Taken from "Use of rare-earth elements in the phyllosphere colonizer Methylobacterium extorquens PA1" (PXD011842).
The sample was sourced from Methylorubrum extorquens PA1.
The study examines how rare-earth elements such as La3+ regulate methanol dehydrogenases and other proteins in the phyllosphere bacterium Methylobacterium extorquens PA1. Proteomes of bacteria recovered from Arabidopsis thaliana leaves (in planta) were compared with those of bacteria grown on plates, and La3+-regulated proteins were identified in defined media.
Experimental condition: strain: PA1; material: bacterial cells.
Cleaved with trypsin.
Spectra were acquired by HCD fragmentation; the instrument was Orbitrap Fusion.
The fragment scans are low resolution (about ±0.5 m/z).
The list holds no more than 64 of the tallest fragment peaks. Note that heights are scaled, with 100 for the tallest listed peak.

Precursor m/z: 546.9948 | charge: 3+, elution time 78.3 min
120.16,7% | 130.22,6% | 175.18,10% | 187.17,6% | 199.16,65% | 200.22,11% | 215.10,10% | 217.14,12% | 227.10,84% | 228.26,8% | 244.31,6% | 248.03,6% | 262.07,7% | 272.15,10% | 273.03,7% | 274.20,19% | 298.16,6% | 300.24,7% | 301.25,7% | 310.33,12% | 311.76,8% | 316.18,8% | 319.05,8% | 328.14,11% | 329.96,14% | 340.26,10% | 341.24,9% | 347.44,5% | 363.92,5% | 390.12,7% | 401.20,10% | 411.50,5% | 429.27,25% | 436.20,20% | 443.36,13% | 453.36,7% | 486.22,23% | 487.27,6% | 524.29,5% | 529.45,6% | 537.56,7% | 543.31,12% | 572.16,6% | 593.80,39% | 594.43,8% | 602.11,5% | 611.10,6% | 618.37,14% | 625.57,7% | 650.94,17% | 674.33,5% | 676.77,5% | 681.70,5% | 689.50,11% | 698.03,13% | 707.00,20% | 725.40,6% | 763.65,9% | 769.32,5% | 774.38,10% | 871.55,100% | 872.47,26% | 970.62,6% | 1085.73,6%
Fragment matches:
y8	871.55
b2	227.10
a2	199.16
y11^2+	593.80
y8 iso1	872.47
y9^2+	486.22
y13^2+	707.00
y8^2+	436.20
y5	618.37
y13-H2O^2+	698.03
y10^2+	543.31
b13^2+	689.50
b3	340.26
y7	774.38
y14^2+	763.65
y3	390.12
b4	453.36
b12^2+	625.57
y2	262.07
y9	970.62
y10	1085.73
Sequence: LLLLTDVPGVLDKDK
Confidence: 0.99
Modified residues: none | Elemental formula: C75H131N17O23 | Calculated monoisotopic mass: 1637.9604 Da | Precursor error: +1.3 ppm | Explained intensity: 58% | Protein match: Acetylglutamate kinase (argB, A0A1P8QUI4) | Residues: 214-228 | Precursor neutral mass: 1637.963 Da | Residues the ladder does not order: G9-V10, L11-D12, D14-K15